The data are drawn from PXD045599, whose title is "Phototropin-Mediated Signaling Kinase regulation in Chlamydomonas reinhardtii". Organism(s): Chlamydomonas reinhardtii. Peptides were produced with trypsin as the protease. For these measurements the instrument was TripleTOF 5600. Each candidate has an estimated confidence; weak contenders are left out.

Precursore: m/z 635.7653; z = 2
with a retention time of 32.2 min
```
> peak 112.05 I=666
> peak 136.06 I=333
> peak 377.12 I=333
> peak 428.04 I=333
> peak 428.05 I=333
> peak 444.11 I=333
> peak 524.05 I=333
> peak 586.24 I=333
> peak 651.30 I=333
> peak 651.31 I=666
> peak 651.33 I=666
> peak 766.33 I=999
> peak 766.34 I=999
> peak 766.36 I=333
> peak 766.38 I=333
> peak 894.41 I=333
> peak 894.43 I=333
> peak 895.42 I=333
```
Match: DNM(+15.99)QDYNQAR (0.90)
Share of listed intensity explained: 24%
Protein match: protein disulfide-isomerase (CHLRE_01g033550v5, A8HQT1)
Protein positions: 125-134
Taxon: Chlamydomonas reinhardtii
Neutral mass: 1269.516 Da
Residues whose order the peaks leave open: D1-M3, Y6-R10
Assignments:
ion	m/z
y5	651.31
y6 +D	766.34
y7 +Q	894.41